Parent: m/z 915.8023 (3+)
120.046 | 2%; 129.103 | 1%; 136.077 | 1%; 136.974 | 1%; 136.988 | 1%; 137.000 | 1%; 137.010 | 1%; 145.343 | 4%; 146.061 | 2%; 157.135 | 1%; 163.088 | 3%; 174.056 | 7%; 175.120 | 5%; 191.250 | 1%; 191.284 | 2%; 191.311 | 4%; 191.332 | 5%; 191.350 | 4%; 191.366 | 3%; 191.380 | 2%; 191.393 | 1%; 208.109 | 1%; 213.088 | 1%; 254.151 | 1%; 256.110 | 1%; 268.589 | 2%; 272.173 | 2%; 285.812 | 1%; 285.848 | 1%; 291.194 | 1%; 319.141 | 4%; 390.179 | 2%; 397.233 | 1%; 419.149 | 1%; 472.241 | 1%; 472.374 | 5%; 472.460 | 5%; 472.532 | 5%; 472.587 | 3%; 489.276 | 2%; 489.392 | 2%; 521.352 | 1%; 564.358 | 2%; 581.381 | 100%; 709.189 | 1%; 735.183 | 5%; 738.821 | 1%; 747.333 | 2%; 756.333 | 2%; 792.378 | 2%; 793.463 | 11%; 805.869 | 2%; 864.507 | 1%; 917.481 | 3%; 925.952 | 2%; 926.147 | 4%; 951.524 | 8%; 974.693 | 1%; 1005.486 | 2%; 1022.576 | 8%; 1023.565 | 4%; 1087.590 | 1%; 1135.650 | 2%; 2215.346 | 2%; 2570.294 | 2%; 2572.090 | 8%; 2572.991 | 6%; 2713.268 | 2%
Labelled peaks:
163.09,a1
175.12,y1
213.09,internal PD
291.19,y5^2+
319.14,b2
390.18,b3
397.23,y7^2+
564.36,y5-17
581.38,y5
747.33,b15-18^2+
756.33,b15^2+
793.46,y7
805.87,b16^2+
864.51,y8
951.52,y9
1022.58,y10
1135.65,y11
Candidate peptides:
- W[Trp->Kynurenin]QASEPAHSVNGEGGVLASAPDPPVLR [40%]
Neutral mass: 2744.385 Da

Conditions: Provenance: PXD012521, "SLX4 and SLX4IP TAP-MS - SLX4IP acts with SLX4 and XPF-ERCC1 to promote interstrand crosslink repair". Species: Homo sapiens. The sample: strain: HEK293T; material: cells; treatment: mitomycin C; dose: 100 ng/ml; time: 24 h; extract: tandem affinity purification (streptavidin and S-protein beads). For digestion, trypsin was used. Data were collected with HCD fragmentation on Q Exactive.